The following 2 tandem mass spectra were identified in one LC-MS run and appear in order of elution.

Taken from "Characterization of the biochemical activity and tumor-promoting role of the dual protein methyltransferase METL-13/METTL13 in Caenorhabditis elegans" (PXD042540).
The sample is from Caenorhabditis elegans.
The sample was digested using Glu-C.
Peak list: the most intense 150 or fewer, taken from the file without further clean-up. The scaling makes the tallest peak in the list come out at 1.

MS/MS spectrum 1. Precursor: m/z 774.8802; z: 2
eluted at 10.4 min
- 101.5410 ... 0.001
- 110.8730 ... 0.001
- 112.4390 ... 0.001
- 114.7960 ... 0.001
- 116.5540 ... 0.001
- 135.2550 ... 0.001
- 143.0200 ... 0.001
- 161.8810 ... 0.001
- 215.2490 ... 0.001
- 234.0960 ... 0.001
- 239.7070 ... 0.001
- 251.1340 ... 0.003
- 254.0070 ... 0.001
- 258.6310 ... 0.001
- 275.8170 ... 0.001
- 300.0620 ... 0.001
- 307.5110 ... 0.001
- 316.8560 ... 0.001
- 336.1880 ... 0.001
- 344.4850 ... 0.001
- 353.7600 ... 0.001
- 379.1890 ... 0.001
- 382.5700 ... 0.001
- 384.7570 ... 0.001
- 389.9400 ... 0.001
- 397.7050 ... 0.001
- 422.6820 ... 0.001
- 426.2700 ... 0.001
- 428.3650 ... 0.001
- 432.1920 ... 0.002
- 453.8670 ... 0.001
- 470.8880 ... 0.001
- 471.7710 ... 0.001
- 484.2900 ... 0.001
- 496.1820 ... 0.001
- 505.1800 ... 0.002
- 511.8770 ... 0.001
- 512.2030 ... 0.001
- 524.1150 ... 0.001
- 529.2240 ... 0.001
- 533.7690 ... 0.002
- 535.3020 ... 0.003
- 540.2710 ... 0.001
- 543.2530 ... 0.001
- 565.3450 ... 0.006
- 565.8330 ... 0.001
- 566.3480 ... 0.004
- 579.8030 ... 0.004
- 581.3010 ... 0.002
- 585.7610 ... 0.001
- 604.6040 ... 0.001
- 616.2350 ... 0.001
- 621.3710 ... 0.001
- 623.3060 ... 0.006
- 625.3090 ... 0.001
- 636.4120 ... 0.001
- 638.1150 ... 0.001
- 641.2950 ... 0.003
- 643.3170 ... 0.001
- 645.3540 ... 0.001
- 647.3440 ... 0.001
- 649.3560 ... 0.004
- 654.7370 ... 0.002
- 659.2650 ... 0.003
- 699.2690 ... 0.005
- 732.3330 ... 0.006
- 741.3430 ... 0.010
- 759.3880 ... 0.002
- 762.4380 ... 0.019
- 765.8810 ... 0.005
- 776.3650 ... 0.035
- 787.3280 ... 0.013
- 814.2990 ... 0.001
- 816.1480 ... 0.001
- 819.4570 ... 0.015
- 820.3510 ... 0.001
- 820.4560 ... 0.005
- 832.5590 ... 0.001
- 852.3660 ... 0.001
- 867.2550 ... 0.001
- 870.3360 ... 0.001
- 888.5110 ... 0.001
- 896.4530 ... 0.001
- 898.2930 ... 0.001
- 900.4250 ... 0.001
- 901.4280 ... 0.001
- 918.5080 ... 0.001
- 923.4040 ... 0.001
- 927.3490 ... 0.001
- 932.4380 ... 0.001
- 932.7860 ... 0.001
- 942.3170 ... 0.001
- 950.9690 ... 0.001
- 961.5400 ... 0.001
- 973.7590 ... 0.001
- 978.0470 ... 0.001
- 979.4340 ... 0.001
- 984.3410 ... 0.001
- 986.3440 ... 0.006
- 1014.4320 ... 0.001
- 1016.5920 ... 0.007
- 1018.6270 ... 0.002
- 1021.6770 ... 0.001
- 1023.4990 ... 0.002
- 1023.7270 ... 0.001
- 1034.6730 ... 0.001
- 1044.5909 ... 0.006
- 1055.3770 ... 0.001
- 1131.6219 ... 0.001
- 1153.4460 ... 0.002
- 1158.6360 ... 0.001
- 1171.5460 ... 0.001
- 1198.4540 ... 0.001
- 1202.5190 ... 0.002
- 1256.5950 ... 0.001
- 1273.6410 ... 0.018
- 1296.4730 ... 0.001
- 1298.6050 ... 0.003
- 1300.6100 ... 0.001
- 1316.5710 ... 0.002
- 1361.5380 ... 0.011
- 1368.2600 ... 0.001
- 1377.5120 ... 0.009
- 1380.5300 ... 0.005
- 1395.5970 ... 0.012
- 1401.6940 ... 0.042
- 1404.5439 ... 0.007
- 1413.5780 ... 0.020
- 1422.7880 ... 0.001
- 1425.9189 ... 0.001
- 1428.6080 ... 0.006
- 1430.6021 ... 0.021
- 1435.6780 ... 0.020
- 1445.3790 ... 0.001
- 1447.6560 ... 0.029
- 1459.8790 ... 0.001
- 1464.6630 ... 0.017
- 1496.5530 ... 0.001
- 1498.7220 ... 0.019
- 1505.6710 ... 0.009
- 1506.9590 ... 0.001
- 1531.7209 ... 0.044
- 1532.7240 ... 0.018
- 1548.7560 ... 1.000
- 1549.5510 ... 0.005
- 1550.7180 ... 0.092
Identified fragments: 505.1800: y4+, 787.3280: y7+, 1014.4320: y9+, 1298.6050: y11+, 1435.6780: y12+, 535.3020: b4+, 649.3560: b5+, 762.4380: b6+, 819.4570: b7+, 1044.5909: b9+, 1158.6360: b10+, 579.8030: b10++, 1273.6410: b11+, 1401.6940: b12+, 641.2950: y11-NH3++, 1256.5950: b11-NH3+, 765.8810: precursor-H2O++, 1548.7560: precursor+, 820.4560: b7+ 13C
First choice: LHQRNIGPQNDQE (confidence 90%)

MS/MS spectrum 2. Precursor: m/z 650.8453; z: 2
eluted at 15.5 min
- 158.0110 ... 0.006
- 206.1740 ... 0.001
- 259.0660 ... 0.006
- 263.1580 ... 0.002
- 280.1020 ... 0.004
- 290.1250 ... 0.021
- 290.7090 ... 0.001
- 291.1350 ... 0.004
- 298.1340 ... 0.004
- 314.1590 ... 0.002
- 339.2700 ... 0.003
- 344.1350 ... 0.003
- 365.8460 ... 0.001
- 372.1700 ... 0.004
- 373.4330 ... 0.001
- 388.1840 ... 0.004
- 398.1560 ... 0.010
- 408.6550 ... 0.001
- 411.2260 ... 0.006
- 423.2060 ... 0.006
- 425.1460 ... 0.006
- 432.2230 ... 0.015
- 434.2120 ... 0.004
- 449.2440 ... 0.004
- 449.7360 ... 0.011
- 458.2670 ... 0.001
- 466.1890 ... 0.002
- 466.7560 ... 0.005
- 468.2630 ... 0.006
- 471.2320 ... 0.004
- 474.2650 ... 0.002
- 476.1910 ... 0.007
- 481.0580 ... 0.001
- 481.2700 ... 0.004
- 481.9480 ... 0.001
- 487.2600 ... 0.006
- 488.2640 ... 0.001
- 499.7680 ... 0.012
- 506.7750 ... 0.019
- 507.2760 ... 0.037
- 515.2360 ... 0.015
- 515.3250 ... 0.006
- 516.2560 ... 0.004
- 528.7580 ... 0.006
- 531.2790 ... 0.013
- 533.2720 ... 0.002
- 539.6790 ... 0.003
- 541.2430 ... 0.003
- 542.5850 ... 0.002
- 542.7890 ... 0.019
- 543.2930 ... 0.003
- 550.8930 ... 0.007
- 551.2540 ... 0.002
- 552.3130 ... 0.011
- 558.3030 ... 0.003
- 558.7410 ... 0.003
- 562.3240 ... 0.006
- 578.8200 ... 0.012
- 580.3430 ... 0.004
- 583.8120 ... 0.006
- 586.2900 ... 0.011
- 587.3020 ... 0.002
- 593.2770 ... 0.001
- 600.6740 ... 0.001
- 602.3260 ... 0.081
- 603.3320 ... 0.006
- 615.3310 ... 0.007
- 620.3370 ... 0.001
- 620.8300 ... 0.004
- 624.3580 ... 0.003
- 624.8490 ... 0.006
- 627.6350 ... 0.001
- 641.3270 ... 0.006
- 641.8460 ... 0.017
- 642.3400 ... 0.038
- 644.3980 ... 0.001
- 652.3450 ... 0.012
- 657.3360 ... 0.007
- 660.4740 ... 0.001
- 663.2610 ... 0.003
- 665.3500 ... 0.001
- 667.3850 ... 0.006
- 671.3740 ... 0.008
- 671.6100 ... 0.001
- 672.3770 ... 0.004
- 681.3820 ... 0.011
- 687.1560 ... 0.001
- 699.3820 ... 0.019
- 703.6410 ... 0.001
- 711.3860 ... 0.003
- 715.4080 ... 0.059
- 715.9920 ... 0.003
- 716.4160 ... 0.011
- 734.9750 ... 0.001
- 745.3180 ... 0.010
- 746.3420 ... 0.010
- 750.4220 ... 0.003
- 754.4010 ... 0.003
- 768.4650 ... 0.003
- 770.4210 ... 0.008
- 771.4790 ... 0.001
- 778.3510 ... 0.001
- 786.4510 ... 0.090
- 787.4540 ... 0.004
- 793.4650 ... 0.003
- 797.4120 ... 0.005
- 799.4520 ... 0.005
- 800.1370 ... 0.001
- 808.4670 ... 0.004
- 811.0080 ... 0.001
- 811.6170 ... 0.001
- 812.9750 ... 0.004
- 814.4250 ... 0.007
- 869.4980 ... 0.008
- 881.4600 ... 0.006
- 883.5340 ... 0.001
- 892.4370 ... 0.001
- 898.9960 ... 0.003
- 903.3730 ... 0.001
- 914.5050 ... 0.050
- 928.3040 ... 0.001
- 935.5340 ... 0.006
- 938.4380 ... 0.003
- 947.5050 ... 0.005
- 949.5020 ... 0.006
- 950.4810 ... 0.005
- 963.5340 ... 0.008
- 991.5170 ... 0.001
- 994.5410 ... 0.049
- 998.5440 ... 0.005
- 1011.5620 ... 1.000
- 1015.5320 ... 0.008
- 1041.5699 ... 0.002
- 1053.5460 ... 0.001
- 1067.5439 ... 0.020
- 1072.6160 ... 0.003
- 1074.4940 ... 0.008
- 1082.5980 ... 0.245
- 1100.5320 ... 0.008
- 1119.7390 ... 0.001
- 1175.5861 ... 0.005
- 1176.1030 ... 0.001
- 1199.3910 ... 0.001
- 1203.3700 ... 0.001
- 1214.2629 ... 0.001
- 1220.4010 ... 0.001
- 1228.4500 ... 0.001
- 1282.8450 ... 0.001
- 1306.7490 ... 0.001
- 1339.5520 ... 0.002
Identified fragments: 432.2230: y3+, 531.2790: y4+, 602.3260: y5+, 715.4080: y6+, 786.4510: y7+, 914.5050: y8+, 1011.5620: y9+, 1082.5980: y10+, 615.3310: y11++, 586.2900: b6+, 699.3820: b7+, 770.4210: b8+, 869.4980: b9+, 449.2440: y8-NH3++, 994.5410: y9-NH3+, 681.3820: b7-H2O+, 558.3030: a6+, 641.8460: precursor-H2O++, 642.3400: precursor-NH3++, 580.3430: internal-PQALAV, 603.3320: y5+ 13C, 716.4160: y6+ 13C, 787.4540: y7+ 13C
First choice: AFAPQALAVQRE (confidence 90%)